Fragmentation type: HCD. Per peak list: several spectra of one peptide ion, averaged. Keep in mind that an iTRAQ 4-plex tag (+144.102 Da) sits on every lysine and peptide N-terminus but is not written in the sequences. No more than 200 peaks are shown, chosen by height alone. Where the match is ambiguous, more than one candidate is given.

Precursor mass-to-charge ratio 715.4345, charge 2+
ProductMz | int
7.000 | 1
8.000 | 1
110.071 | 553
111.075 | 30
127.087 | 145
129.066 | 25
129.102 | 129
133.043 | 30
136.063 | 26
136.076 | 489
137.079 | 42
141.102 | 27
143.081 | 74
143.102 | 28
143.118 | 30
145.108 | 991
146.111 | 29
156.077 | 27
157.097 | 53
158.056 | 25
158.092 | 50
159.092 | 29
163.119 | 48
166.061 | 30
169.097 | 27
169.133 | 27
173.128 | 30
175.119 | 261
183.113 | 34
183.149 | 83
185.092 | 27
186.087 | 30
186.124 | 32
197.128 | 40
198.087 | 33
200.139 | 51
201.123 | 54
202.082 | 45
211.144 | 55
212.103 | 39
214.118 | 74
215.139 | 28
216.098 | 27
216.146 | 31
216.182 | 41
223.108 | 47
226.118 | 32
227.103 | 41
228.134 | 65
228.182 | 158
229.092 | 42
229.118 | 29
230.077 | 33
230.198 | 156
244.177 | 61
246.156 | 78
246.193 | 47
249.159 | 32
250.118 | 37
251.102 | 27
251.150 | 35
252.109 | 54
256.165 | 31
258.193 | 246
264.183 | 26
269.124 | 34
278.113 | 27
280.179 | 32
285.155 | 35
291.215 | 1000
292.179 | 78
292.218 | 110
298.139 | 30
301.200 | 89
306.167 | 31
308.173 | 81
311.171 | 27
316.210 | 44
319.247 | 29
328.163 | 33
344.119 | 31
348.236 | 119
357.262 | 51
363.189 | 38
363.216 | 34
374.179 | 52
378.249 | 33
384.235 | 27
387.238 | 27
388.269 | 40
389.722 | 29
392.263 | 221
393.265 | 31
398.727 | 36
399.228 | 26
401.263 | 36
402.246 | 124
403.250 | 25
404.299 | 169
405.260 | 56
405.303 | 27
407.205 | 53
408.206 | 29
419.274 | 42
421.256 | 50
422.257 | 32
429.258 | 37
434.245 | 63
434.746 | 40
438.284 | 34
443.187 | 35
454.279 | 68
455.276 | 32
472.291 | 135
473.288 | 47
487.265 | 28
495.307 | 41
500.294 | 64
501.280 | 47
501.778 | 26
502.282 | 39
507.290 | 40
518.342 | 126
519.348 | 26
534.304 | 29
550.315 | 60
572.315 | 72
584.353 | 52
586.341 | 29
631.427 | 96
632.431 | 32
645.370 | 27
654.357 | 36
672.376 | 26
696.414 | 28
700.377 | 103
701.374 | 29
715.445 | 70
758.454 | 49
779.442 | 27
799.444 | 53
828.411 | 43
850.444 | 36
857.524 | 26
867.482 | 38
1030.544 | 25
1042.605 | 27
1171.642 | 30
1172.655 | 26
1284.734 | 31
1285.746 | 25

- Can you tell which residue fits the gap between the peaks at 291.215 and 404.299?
  Spacing 113.084 -> leucine or isoleucine (L/I), residue mass 113.084.

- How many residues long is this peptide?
  Peptide length = 10 residues.

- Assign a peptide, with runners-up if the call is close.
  {"LVDNNVLNIK": "99%"}

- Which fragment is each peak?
  145.11 is cleaved tag, 146.11 is cleaved tag+i, 230.20 is a(1), 258.19 is b(1), 291.22 is y(1), 292.22 is y(1)+i, 328.16 is internal NNV, 344.12 is internal DNN, 357.26 is b(2), 404.30 is y(2), 405.30 is y(2)+i, 443.19 is internal VDNN, 454.28 is b(3)-18, 455.28 is b(3)-18+i, 472.29 is b(3), 473.29 is b(3)+i, 518.34 is y(3), 519.35 is y(3)+i, 631.43 is y(4), 632.43 is y(4)+i, 672.38 is a(5), 700.38 is b(5), 701.37 is b(5)+i, 715.45 is parent^2, 799.44 is b(6)